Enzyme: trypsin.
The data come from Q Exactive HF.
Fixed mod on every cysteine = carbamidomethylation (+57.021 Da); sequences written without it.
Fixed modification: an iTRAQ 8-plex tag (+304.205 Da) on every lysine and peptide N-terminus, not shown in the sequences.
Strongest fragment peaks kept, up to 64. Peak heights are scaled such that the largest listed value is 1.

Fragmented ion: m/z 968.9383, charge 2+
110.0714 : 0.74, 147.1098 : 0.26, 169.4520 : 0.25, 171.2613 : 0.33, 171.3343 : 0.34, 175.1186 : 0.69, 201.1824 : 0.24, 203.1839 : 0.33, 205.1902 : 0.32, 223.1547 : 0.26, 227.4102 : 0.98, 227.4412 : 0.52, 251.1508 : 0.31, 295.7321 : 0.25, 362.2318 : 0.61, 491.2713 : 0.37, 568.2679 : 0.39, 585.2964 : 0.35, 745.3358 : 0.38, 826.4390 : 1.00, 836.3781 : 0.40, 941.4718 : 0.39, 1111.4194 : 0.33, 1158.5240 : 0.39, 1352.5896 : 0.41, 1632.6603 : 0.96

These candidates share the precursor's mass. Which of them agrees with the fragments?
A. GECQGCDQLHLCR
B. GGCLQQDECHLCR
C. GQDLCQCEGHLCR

GECQGCDQLHLCR, choice A. b and y ion matches: 10 for A, 5 for B and 5 for C.

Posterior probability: 99%
Identified fragments: 110.0714 is Imm-H; 175.1186 is y1+; 223.1547 is internal LH-CO; 251.1508 is internal LH; 362.2318 is b1+; 491.2713 is b2+; 568.2679 is y4-NH3+; 585.2964 is y4+; 745.3358 is b10++; 826.4390 is y6+; 836.3781 is b5+; 941.4718 is y7+; 1158.5240 is y9+; 1352.5896 is b9+